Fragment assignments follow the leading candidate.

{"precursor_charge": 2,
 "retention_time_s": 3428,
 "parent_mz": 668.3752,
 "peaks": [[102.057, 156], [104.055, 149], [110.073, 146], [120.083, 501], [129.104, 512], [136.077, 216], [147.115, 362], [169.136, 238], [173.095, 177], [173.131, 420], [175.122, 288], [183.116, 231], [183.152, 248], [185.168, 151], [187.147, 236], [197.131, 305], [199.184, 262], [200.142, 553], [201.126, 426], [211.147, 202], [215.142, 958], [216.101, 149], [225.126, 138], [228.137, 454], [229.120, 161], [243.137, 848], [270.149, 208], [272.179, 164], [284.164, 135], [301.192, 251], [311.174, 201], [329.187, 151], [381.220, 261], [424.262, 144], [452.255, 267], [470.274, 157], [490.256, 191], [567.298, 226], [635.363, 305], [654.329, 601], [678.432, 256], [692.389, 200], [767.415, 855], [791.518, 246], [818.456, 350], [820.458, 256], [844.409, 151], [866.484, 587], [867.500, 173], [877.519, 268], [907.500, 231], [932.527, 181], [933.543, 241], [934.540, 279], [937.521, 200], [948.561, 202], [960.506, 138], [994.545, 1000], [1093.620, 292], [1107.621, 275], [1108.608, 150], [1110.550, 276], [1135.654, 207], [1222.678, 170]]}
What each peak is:
102.057: a1
120.083: Imm-F
175.122: y1
215.142: a2
225.126: b2-H2O
228.137: int. VGA
243.137: b2
381.220: b4-H2O
452.255: b5-H2O
567.298: y5
654.329: y6
767.415: y7
866.484: y8
937.521: y9
994.545: y10
1093.620: y11
Ranked matches:
1. ELVGAVLSFTSGR (99%)
PTMs: none
Molecular formula: C59H98N16O19
Theoretical neutral mass: 1334.7194 Da
Matched intensity: 40%
Measured neutral mass: 1334.736 Da
Probable second peptide in the scan: ISTNELAAYLIK, 2+, precursor 668.39. Ions: y1 147.115, b2 201.126, y6 678.432, y7 791.518, y10 1135.654, y11 1222.678

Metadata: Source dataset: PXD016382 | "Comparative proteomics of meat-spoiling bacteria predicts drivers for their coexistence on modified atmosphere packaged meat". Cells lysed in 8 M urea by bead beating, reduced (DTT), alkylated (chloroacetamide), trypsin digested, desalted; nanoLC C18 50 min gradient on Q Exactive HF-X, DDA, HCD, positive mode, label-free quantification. The proteins were cleaved with trypsin. The spectra come from Q Exactive HF-X, and fragmentation was by HCD.